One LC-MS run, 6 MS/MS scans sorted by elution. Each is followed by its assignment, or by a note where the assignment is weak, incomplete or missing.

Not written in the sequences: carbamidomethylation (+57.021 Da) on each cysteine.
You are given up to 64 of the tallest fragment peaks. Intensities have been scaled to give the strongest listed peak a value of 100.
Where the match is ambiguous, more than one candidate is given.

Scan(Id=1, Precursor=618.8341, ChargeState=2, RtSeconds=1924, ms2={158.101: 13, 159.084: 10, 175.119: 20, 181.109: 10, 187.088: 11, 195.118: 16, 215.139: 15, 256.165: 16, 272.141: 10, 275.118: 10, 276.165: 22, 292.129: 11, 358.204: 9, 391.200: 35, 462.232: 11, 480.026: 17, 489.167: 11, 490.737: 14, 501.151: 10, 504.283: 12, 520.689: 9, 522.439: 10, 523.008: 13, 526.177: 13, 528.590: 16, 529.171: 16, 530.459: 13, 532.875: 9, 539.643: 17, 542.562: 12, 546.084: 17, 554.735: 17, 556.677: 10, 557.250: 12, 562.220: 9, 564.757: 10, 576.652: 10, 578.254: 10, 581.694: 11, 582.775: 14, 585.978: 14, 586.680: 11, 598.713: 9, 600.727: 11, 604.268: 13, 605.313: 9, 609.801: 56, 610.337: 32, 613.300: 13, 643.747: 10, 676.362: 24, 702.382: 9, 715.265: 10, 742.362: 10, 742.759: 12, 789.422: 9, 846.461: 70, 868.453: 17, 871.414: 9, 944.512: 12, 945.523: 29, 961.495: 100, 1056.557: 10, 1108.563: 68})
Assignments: y(1) = 175.119, y(4) = 462.232, y(6) = 676.362, y(8) = 846.461, y(9) = 961.495, y(10) = 1108.563, b(3) = 391.200
Best hit: KFN[Deamidated]GITLSAER [99%]
Mods: deamidation on N3
Bond coverage: 6 of 10
Taxon: Toxoplasma gondii
Measured neutral mass: 1235.654 Da

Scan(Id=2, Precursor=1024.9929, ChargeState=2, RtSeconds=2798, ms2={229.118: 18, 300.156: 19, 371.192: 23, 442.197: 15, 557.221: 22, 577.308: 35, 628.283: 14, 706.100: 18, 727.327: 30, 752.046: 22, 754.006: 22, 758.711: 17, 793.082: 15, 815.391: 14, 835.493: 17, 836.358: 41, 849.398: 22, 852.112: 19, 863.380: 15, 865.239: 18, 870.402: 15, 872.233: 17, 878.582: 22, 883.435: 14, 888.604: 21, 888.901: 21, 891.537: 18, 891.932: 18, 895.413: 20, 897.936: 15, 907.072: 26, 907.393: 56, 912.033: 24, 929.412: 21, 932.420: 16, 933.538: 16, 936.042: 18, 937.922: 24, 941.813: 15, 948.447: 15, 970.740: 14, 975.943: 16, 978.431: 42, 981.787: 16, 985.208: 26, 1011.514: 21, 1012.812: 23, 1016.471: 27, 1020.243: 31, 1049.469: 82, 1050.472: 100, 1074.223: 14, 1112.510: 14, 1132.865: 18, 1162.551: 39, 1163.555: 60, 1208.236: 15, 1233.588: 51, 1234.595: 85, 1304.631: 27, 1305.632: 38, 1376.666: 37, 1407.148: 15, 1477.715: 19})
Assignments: y(7) = 836.358, y(8) = 907.393, y(9) = 978.431, y(10) = 1049.469, y(11) = 1162.551, y(12) = 1233.588, y(13) = 1304.631, b(2) = 229.118, b(3) = 300.156, b(4) = 371.192, b(9) = 815.391, b(8)-NH3 = 727.327, y(10) isotope = 1050.472, y(11) isotope = 1163.555, y(12) isotope = 1234.595, y(13) isotope = 1305.632
Best hit: VEAASNTAAAIAAAGQDETMR with an M+1 precursor [99%]
Mods: none
Bond coverage: 10 of 20
Taxon: Toxoplasma gondii
Measured neutral mass: 2047.971 Da (M+1 peak)

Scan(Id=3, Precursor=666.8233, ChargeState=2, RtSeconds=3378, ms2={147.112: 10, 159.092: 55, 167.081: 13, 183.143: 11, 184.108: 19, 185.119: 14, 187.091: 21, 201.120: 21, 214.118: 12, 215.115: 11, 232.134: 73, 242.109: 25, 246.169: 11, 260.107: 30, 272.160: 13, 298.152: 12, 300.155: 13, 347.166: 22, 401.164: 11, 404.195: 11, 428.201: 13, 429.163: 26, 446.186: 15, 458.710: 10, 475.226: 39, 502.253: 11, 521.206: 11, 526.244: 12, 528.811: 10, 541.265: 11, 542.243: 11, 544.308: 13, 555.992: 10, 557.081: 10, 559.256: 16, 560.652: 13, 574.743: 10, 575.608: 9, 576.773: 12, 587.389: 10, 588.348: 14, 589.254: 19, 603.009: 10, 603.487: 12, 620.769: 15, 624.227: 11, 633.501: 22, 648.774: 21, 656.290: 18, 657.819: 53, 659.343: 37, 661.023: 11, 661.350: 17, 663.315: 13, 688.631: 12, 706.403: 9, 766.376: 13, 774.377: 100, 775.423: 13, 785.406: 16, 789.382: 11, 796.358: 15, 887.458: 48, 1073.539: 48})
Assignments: y(3) = 347.166, y(4) = 475.226, y(6) = 659.343, y(7) = 774.377, y(8) = 887.458, y(9) = 1073.539, b(2) = 260.107, b(3) = 446.186, y(2)-NH3 = 215.115, b(3)-NH3 = 429.163, b(4)-H2O = 541.265, b(4)-NH3 = 542.243, b(5)-H2O = 656.290, parent-H2O 2+ = 657.819, int LDA = 300.155, W immonium = 159.092
Best hit: QMWLDAIQN[Deamidated]GR [95%]
Mods: deamidation on N9
Bond coverage: 6 of 10
Taxon: Toxoplasma gondii
Measured neutral mass: 1331.632 Da

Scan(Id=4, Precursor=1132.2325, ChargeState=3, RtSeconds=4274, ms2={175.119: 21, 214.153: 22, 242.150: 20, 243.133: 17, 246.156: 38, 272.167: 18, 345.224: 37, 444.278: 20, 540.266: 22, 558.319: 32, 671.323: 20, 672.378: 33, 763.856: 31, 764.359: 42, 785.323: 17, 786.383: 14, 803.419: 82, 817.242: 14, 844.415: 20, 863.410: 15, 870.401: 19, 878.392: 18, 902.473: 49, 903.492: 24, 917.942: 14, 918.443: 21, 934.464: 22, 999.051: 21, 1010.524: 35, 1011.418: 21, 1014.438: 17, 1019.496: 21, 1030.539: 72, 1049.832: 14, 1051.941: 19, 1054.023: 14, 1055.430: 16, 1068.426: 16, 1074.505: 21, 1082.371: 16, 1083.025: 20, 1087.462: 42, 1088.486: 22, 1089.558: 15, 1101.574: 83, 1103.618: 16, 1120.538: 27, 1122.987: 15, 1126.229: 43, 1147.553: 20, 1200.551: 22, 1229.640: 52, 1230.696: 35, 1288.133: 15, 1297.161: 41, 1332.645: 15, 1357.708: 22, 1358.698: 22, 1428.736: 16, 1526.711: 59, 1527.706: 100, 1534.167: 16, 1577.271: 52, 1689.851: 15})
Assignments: y(1) = 175.119, y(2) = 246.156, y(3) = 345.224, y(6) = 672.378, y(7) = 803.419, y(9) = 1030.539, y(10) = 1101.574, y(11) = 1229.640, y(12) = 1357.708, y(13) = 1428.736, y(15) = 1689.851, b(2) = 242.150, b(19) 2+ = 1083.025, y(23)-NH3 2+ = 1288.133, b(5)-NH3 = 540.266, b(15)-NH3 2+ = 844.415, b(16)-NH3 2+ = 917.942, b(19)-NH3 2+ = 1074.505, a(2) = 214.153, parent-NH3 3+ = 1126.229, int LE = 243.133, b(16)-NH3 2+ isotope = 918.443
Best hit: QLSVEMNPHLEALNQFNAQQAQVMNNVVAR with an M+1 precursor [75%]; or QLSVEMNPHLEALN[Deamidated]QFNAQQAQVMNNVVAR [5%]
The extra dalton could be deamidation or an isotope peak.
Taxon: Toxoplasma gondii
Measured neutral mass: 3393.676 Da (M+1 peak)

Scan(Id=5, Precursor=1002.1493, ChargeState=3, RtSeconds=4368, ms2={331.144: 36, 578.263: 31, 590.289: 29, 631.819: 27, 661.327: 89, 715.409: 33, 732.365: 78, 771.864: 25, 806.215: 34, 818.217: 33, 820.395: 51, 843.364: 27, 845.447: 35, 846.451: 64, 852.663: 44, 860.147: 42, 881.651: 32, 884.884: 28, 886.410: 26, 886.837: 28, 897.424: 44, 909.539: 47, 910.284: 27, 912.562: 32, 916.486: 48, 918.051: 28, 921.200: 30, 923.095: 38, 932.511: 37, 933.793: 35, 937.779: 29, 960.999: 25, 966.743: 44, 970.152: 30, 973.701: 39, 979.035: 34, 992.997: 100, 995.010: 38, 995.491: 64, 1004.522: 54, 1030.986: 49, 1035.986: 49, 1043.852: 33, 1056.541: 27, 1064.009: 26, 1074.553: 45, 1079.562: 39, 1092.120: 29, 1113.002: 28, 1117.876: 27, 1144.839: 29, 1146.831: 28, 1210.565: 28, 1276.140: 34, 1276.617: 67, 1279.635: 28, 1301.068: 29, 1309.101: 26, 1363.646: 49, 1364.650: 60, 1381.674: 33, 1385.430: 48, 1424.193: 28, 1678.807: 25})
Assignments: y(5) = 590.289, y(6) = 661.327, y(7) = 732.365, y(8) = 845.447, y(9) = 916.486, y(11) = 1074.553, y(13) = 1276.617, y(14) = 1363.646, b(10) = 995.491, b(11) 2+ = 578.263, b(16) 2+ = 820.395, y(11)-H2O = 1056.541, int VCA = 331.144, y(8) isotope = 846.451, y(14) isotope = 1364.650
Best hit: GHQGTSSQIVCAVSNLSSDASALAAQTADR with an M+2 precursor [90%]
Mods: only the fixed ones
Bond coverage: 10 of 29
Taxon: Toxoplasma gondii
Measured neutral mass: 3003.426 Da (M+2 peak)

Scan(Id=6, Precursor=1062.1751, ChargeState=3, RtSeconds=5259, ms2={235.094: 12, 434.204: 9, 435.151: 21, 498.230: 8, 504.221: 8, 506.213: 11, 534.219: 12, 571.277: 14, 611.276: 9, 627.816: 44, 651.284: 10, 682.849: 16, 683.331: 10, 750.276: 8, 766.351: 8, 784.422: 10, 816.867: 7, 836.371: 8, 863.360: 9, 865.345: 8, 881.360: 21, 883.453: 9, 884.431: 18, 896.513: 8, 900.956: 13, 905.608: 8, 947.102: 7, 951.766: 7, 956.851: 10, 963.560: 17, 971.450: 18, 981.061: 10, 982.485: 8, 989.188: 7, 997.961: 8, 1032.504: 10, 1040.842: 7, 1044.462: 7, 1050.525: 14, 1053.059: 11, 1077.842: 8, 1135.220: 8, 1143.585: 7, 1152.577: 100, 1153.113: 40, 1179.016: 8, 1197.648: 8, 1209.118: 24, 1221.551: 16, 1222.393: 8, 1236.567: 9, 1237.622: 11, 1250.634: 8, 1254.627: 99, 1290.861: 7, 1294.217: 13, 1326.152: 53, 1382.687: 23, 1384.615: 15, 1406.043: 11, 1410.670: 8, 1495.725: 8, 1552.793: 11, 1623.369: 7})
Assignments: y(5) = 571.277, y(12) = 1254.627, y(12) 2+ = 627.816, y(13) = 1382.687, y(15) = 1552.793, y(17) 2+ = 900.956, y(18) 2+ = 982.485, y(22) 2+ = 1152.577, y(23) 2+ = 1209.118, y(25) 2+ = 1326.152, b(4) = 435.151, b(5) = 534.219, b(12) = 1221.551, b(13) = 1384.615, y(13)-NH3 2+ = 683.331, b(7)-H2O = 750.276, b(8)-H2O = 863.360, parent-CH4SO 3+ = 1040.842
Best hit: N[Deamidated]FGDVSM[Oxidation]LPTAAYFTGLQPGESITVHMAGR [90%]
Mods: deamidation on N1 and oxidation on M7
Bond coverage: 10 of 29
Taxon: Toxoplasma gondii
Measured neutral mass: 3183.503 Da

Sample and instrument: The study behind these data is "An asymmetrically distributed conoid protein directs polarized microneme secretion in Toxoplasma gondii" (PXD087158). Sample organism: Toxoplasma gondii ME49. Protein cleavage by trypsin.